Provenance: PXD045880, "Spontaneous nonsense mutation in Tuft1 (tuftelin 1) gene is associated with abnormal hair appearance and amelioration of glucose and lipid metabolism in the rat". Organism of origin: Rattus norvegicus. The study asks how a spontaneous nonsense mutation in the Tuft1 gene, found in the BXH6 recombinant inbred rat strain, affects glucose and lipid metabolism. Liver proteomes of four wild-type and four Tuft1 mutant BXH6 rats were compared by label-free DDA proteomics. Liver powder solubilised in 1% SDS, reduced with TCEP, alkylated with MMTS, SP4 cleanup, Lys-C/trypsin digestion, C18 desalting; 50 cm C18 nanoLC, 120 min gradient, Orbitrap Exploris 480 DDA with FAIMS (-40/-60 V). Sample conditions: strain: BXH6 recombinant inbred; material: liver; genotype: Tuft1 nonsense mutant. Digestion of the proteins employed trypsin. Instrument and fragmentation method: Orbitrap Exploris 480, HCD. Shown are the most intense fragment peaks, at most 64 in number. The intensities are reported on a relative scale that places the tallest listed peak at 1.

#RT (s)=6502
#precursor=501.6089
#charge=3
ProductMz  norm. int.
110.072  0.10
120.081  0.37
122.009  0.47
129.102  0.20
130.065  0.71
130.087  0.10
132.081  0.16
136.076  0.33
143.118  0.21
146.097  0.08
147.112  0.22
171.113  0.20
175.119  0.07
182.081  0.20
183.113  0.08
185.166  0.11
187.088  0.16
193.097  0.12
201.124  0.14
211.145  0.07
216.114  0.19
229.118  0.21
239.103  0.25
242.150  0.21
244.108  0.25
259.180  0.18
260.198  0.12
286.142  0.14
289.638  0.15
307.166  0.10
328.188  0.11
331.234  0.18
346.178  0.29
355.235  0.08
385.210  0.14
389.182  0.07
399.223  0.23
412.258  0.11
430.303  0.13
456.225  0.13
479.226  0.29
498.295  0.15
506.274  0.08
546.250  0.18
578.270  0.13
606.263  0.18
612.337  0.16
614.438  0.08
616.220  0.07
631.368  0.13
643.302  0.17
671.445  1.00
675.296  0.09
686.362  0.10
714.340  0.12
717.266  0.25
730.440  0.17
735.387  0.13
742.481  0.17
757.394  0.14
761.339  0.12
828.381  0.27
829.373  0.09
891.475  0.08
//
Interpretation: IDVAVNC(mmts)AGIAVAIK
Reliability: 99%
Molecular formula: C65H115N17O19S2; Calculated monoisotopic mass: 1501.7997 Da; Bonds covered: 11 of 14; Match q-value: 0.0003; Protein match: 3-hydroxyacyl-CoA dehydrogenase type-2 (Hsd17b10, O70351); Order taken from the database: I1-D2, G9-A11
Marked peaks: {"y1-H2O": 129.102, "y1-NH3": 130.087, "y1": 147.112, "a2": 201.124, "b2": 229.118, "internal-AGI": 242.150, "y2": 260.198, "internal-DVA": 286.142, "b3": 328.188, "y3": 331.234, "internal-IAVA": 355.235, "internal-DVAV": 385.210, "b4": 399.223, "y4": 430.303, "b5": 498.295, "b6": 612.337, "y7": 671.445, "y14-H2O²⁺": 686.362, "y8": 742.481, "b7": 761.339, "y9": 891.475}